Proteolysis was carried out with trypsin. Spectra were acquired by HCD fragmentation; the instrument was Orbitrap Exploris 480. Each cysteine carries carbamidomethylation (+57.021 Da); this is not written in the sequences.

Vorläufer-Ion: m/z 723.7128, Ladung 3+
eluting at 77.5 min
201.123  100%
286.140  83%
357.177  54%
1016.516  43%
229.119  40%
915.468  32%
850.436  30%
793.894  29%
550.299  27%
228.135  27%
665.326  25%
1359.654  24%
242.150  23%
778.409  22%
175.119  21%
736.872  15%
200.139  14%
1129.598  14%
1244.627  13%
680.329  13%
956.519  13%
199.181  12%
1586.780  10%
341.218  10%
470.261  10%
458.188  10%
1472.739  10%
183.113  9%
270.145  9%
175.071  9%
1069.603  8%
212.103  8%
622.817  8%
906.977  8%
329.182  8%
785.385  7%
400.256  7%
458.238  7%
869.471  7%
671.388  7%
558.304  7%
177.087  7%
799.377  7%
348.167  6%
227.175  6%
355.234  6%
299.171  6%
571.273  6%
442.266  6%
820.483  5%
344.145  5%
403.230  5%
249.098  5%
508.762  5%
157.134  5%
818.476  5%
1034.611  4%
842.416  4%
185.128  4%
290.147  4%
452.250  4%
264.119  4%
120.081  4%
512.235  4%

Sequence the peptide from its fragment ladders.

The precursor ion (m/z 723.7128, charge 3+) has a neutral mass of 2168.117 Da.

y ladder as read from the C-terminus, with water plus a proton (19.018) as the base:
y1 175.119: +156.101 = R
y2 290.147: +115.028 = D
y3 403.230: +113.083 = L/I
y4 550.299: +147.069 = F
y5 665.326: +115.027 = D
y6 778.409: +113.083 = L/I
y7 915.468: +137.059 = H
y8 1016.516: +101.048 = T
y9 1129.598: +113.082 = L/I
y10 1244.627: +115.029 = D
y11 1359.654: +115.027 = D
y12 1472.739: +113.085 = L/I
y13 1586.780: +114.041 = N
Last y -> MH+ (whole peptide): 582.34 = a gap, not read here

b series, reading in from the N-terminus, initial value a proton (1.007):
b2 229.119: +228.112 = possibly D + L/I, or E + V, or M + P (order not shown)
b3 286.140: +57.021 = G
b4 357.177: +71.037 = A
b5 470.261: +113.084 = L/I

Given the precursor mass, the b ion at 470.261 and the y ion at 1586.780 break bonds that are 113.09 apart: L/I

What the steps support is [228.112 Da]GALLNLDDLTHLDFLDR; they leave the rest open. L = Leu or Ile.

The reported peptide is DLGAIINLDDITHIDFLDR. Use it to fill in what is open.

228.112: DL, 228.111 by calculation
The peptide's calculated mass is 2168.111 Da.

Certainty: very strong
Peak assignments:
120.081  F immonium
157.134  int. AI-CO
175.119  y1
185.128  int. AI
199.181  int. II-CO
200.139  int. IN-CO
201.123  a2
227.175  int. II
228.135  int. IN
229.119  b2
242.150  int. LGA
286.140  b3
290.147  y2
329.182  a4
341.218  int. IIN
344.145  int. LDD
355.234  int. LGAI
357.177  b4
403.230  y3
442.266  a5
452.250  b5-H2O
458.188  int. NLDD
458.238  y7^2+
470.261  b5
508.762  y8^2+
550.299  y4
622.817  y10^2+
665.326  y5
680.329  y11^2+
736.872  y12^2+
778.409  y6
785.385  y13-NH3^2+
793.894  y13^2+
850.436  y14^2+
906.977  y15^2+
915.468  y7
1016.516  y8
1129.598  y9
1244.627  y10
1359.654  y11
1472.739  y12
1586.780  y13